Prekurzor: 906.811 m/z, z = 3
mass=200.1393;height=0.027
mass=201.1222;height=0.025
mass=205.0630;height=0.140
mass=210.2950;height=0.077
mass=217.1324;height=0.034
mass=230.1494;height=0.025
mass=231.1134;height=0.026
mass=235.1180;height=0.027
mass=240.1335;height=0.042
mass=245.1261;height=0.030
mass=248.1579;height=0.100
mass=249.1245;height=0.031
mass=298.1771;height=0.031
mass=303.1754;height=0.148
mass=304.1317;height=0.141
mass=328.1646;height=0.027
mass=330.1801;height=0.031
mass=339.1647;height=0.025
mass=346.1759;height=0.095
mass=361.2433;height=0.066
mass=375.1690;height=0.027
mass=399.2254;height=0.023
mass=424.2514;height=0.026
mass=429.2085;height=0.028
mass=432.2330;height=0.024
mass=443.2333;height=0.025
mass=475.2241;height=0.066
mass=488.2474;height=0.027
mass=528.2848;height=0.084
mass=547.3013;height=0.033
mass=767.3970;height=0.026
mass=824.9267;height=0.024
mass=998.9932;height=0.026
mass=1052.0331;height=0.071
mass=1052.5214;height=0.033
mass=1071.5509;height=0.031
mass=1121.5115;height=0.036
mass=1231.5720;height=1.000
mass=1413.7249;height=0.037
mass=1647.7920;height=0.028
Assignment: GM[+15.9949]VLAKPGSITPHTNFEAEVYVLTK
Conf.: good
Mods: oxidation on M2; Chemical formula: C123H196N30O37S; Calculated mass: 2717.4098 Da; Explained intensity: 27%; Bonds covered: 8 of 24; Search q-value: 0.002; Protein: Elongation factor Tu (tuf, B1XI63); Location: 300-324; Precursor neutral mass: 2717.411 Da; Order not shown by the fragments: G1-M2, L4-A5, P7-H13, T14-E19, V20-V22, T24-K25
Annotation: 248.16 -> y2, 361.24 -> y3, 1413.72 -> y12, 1052.03 -> y19^2+, 205.06 -> b2, 304.13 -> b3, 488.25 -> b5, 998.99 -> b19^2+, 230.15 -> y2-H2O, 767.40 -> y13-NH3^2+, 240.13 -> b3-CH4SO, 424.25 -> b5-CH4SO, 399.23 -> internal-SITP

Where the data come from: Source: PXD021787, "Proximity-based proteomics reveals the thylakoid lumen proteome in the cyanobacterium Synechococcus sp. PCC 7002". The study covers Synechococcus sp. and Picosynechococcus sp. PCC 7002. Sample conditions: strain: PCC 7002; material: cells; medium: A+ medium, 37 °C, continuous light; treatment: biotin-phenol 2.5 mM 30 min then H2O2 10 mM 1 min (APEX2 labelling); extract: streptavidin enrichment of biotinylated proteins, on-bead trypsin digest. The sample was digested using trypsin. Instrument | Q Exactive HF-X. The peak lists were processed by MaxQuant, which moves fragments of known charge to their 1+ m/z.